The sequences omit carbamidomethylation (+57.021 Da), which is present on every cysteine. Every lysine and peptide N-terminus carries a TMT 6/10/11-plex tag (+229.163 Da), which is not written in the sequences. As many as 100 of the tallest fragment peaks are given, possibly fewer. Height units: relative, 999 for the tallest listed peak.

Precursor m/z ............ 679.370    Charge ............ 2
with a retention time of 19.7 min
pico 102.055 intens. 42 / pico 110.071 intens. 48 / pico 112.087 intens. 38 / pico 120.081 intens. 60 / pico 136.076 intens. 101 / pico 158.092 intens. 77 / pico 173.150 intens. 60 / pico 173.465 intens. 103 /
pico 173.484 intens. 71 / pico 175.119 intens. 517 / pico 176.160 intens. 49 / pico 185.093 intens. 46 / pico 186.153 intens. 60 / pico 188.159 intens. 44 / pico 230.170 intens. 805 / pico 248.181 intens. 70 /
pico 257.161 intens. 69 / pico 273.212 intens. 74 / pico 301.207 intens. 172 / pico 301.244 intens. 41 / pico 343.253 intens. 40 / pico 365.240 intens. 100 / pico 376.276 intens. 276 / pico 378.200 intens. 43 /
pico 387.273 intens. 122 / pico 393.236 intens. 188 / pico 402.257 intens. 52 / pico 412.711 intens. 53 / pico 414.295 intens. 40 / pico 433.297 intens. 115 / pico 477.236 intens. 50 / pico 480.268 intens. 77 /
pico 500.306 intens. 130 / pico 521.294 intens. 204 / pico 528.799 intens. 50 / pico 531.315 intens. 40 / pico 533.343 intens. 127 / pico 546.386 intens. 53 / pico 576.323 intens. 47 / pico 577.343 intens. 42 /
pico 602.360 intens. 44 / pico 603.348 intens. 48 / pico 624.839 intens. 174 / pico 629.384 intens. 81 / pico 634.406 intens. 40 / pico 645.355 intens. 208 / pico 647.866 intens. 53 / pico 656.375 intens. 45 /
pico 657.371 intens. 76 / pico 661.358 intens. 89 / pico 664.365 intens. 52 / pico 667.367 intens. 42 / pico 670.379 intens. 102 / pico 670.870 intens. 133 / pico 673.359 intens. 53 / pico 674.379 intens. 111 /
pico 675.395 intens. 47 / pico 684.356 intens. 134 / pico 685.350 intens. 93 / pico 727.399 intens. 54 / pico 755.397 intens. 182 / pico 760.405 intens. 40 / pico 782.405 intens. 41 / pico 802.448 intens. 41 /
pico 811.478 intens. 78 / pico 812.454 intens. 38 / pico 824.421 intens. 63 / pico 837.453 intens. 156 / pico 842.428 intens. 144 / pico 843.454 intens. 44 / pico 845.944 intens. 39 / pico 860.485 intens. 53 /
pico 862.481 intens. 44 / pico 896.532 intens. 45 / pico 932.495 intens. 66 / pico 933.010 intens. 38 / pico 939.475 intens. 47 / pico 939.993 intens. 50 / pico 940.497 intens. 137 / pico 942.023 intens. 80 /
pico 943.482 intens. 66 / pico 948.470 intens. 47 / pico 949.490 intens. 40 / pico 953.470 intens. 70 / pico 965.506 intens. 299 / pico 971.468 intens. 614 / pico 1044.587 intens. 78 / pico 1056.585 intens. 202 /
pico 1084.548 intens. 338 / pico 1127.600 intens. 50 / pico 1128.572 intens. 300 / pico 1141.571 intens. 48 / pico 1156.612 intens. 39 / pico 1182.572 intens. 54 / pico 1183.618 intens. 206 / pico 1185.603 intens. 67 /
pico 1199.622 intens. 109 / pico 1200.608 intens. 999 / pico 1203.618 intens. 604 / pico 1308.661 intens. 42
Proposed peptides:
#1 YQYASELVR (prob. 99%)
Calculated monoisotopic mass: 1356.7241 Da
Intensity explained: 41%
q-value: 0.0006
Organism: Chlamydomonas reinhardtii
Measured neutral mass: 1356.725 Da
Stretches of unproven order: none
What each peak is: immonium E 102.055; immonium R-NH3 112.087; immonium Y 136.076; y1-NH3 158.092; y1 175.119; cleaved tag 230.170; y2-NH3 257.161; a1 365.240; y3 387.273; b1 393.236; b2 521.294; y5 603.348; y6-H2O 656.375; y6 674.379; b3 684.356; a4 727.399; b4 755.397; b5-H2O 824.421; y7 837.453; b5 842.428; y8-NH3 948.470; b6-H2O 953.470; y8 965.506; b6 971.468; b7 1084.548; b8 1183.618

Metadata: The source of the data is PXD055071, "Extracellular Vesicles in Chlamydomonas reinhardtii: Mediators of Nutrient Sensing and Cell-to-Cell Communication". Sample from Chlamydomonas reinhardtii. The proteins had been digested by trypsin. Instrument: Orbitrap Fusion (fragmentation by HCD).